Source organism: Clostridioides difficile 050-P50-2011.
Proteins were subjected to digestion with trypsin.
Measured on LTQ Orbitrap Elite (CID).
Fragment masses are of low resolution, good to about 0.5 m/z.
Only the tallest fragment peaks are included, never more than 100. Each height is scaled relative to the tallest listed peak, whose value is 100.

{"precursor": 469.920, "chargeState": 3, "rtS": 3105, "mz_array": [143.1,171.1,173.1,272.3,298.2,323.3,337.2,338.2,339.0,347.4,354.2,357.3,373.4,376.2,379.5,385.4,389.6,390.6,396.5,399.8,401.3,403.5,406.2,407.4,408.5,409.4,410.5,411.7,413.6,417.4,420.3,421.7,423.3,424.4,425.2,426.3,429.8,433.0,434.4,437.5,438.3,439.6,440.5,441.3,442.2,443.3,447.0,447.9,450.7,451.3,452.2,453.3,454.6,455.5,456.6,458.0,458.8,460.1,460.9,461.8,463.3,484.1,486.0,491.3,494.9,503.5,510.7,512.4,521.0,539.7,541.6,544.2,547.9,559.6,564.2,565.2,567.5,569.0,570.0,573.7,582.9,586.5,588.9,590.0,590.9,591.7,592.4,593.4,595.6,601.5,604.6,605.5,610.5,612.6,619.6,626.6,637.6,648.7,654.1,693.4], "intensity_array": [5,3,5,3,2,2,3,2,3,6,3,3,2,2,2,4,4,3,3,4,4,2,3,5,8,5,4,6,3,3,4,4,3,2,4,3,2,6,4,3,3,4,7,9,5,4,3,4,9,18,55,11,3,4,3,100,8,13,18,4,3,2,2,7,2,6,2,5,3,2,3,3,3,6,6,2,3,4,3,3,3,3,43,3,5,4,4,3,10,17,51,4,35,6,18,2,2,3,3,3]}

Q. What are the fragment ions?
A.
m/z 491.3: y4
m/z 592.4: y5 +T
m/z 693.4: y6 +T
m/z 619.6: y12^2+
m/z 171.1: b2 +GI
m/z 272.3: b3 +T
m/z 610.5: y12-H2O^2+
m/z 450.7: b10-H2O^2+ or b10-NH3^2+

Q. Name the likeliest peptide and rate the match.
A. GITITSAATTASWK
How sure: high, 90%

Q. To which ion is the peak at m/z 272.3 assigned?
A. m/z: 272.3 | Ion: b3 | Description: the first 3 residues (GIT), charge 1+

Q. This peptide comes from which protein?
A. Elongation factor G (fusA, Q18CF4), residues 60 to 73.